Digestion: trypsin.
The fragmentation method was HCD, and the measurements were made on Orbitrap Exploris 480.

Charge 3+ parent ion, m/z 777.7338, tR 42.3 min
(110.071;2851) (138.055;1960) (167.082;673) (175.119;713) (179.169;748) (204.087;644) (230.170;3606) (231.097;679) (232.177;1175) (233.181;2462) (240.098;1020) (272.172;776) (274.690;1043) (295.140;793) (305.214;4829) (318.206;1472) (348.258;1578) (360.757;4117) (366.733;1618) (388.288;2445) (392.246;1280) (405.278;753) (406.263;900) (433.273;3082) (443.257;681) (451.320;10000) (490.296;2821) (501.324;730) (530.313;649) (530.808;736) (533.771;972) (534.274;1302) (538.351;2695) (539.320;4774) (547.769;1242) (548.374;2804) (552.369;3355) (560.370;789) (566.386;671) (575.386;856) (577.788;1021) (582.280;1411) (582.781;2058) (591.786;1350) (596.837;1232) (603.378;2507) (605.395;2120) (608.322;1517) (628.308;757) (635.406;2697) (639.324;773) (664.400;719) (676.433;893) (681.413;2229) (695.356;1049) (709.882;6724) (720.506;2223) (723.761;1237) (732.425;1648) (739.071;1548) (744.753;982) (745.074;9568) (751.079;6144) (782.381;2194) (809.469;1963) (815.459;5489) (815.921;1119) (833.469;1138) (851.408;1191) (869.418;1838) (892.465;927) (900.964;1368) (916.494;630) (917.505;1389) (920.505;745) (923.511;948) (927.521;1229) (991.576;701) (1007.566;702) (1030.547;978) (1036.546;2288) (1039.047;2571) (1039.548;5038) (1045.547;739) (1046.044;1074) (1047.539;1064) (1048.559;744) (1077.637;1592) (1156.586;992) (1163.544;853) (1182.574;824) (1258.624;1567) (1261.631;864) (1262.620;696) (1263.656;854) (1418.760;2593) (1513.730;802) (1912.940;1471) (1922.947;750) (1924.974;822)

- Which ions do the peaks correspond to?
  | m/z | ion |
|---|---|
| 451.320 | y1 +K[TMTpro] |
| 720.506 | y3 +LR |
| 360.757 | y3^2 |
| 1077.637 | y6 +QND |
| 539.320 | y6^2 |
| 596.837 | y7^2 +D |
| 1418.760 | y9 +PE |
| 709.882 | y9^2 |
| 433.273 | b1 +[TMTpro]-Q |
| 490.296 | b2 +G |
| 603.378 | b3 +I |
| 732.425 | b4 +E |
| 530.313 | y6-18^2 |
| 530.808 | y6-17^2 |
| 815.921 | y11-98^2 |
| 815.459 | b5-98 |
| 1156.586 | b8-98 |
| 405.278 | a1 |
| 575.386 | a3 |
| 745.074 | precursor-98^3 |
| 305.214 | tag ion |

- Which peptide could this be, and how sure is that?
  [TMTpro]-QGIET[Phospho]PEDQNDLRK[TMTpro] (0.99)

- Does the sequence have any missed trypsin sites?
  1 found, after R13.